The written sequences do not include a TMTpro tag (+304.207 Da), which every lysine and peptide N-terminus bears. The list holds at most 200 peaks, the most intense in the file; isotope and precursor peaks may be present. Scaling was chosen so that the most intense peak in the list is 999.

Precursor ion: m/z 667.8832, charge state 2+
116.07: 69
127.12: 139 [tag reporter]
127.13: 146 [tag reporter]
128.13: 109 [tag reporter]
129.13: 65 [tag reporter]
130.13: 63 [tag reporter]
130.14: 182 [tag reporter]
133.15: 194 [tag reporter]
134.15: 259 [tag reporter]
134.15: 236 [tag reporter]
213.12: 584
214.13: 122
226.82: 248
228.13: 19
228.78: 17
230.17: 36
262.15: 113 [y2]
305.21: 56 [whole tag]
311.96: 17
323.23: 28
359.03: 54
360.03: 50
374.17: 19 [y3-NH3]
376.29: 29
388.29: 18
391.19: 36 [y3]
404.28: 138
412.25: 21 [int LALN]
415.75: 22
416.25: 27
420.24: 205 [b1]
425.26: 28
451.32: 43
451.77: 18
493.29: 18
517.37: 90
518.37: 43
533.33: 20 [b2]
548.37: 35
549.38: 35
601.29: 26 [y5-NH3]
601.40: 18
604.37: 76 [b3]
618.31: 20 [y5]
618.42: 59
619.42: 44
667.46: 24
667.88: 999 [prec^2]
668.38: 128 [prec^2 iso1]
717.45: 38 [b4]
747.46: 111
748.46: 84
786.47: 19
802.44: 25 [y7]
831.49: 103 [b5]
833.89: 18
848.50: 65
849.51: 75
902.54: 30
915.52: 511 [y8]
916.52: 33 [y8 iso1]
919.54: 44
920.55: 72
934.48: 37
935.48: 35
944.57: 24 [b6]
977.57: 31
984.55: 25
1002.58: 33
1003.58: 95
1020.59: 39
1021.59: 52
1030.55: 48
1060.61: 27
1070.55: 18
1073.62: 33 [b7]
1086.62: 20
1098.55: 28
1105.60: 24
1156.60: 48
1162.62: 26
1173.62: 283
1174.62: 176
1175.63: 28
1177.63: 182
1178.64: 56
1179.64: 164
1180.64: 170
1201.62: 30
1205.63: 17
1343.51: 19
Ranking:
#1 N[Deamidated]LALNIESR (very strong)
Modified residues: deamidation on N1 | Theoretical neutral mass: 1333.7526 Da | Stretches of unproven order: S8-R9

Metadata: The peptides come from proteins digested with trypsin. These spectra were measured on Orbitrap Fusion Lumos.